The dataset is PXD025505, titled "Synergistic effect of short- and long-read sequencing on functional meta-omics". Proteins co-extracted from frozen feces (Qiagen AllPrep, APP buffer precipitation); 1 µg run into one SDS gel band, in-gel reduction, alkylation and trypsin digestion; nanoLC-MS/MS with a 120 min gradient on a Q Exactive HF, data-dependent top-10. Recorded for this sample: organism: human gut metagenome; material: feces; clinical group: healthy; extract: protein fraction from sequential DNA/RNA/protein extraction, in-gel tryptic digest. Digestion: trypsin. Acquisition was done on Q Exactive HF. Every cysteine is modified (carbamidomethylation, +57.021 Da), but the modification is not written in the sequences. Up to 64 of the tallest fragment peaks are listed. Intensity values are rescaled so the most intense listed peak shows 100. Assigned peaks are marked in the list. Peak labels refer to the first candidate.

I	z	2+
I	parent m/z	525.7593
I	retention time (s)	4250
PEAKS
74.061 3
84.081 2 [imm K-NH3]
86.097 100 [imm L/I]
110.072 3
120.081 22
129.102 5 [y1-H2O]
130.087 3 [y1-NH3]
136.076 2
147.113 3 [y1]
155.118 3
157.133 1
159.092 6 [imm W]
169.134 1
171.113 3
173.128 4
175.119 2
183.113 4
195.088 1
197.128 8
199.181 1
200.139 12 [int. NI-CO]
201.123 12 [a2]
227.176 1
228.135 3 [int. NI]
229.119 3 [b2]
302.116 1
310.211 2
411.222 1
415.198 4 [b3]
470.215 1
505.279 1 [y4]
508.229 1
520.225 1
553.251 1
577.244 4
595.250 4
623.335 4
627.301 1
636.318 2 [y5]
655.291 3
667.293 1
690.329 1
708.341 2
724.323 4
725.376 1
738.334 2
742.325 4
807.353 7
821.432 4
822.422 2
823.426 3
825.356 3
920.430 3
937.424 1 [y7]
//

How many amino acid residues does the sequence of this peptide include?
Length: 8 residues.

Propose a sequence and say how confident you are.
IDWMMNIK (98%)

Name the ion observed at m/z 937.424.
For m/z 937.424, the assignment is y7: the last 7 residues (DWMMNIK), charge 1+.